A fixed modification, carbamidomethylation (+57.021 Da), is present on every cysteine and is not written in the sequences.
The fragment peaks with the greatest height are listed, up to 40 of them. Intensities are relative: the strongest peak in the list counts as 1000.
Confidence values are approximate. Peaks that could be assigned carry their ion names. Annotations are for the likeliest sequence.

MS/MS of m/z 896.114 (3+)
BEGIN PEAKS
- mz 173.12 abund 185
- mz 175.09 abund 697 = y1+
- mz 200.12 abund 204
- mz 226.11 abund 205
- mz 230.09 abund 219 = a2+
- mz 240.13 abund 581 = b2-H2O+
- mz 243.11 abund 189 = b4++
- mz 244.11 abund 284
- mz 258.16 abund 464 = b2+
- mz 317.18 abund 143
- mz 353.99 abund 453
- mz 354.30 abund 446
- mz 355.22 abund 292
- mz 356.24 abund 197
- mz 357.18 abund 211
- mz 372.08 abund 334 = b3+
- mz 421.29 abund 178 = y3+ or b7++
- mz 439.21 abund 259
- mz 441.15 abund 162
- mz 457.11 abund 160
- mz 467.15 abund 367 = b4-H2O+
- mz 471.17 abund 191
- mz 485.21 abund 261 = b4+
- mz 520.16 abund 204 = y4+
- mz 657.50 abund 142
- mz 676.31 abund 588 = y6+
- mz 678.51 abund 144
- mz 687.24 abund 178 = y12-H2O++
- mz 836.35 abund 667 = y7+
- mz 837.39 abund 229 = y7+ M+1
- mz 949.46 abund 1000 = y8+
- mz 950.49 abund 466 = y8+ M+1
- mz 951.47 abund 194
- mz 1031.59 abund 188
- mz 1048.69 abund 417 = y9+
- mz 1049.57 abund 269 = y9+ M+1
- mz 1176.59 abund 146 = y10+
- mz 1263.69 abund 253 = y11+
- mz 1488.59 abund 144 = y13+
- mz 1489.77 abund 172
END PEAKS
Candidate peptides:
#1 EQNLQDIKTAGPQSQVLCGVVMDR 99%
Modifications: only the fixed ones | Matched intensity: 65% | Protein: Alpha-adducin (ADD1, P35611) | Observed mass: 2685.320 Da | Order not shown by the fragments: E1-Q2, Q5-G11, P12-Q13, G19-V20, V21-D23

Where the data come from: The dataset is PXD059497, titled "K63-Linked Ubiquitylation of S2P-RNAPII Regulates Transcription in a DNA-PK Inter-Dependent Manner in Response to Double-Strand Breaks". Origin (species): Homo sapiens. Conditions of this sample: strain: U2OS; material: cell lysate immunoprecipitate; treatment: neocarzinostatin; time: 30 min; antibody: S2P-RNAPII; extract: immunoprecipitation, on-bead digestion. The enzyme used for digestion was trypsin. Measured on Orbitrap Fusion Lumos (HCD). MS2 resolution: low (0.5 m/z tolerance).